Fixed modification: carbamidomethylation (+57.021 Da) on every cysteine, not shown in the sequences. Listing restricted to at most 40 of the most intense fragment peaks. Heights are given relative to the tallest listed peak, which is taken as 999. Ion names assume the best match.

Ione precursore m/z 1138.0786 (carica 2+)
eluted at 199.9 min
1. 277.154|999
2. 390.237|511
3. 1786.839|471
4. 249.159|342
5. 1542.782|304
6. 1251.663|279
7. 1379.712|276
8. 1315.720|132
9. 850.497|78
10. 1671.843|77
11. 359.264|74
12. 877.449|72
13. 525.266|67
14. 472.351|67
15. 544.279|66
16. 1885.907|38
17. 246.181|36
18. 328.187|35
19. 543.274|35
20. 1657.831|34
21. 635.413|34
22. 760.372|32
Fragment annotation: 246.181 y2+, 249.159 a2+, 277.154 b2+, 328.187 int LVD, 359.264 y3+, 390.237 b3+, 472.351 y4+, 635.413 y5+, 850.497 y7+, 1251.663 y11+, 1379.712 y12+, 1542.782 y13+, 1671.843 y14+, 1786.839 y15+, 1885.907 y16+
Matches:
1. YLLVDEYQDTNASQYLLVK - 99%
Modifications: none
Theoretical neutral mass: 2274.1420 Da
Error: +0.3 ppm
Backbone bonds with an ion: 12 of 18
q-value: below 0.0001
Source protein: ATP-dependent DNA helicase Rep (rep, Q88CB7)
Protein positions: 210-228
Neutral mass: 2274.143 Da
Residues whose order the peaks leave open: Y1-L2, D9-A12, S13-Q14, V18-K19

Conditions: Species of origin: Pseudomonas putida KT2440. Conditions of this sample: strain: PaW85 (KT2440 isogenic); material: whole cells; genotype: rluA deletion; medium: M9 glucose + casamino acids; time: mid-log phase. The digesting enzyme was trypsin. Data were collected on LTQ Orbitrap XL.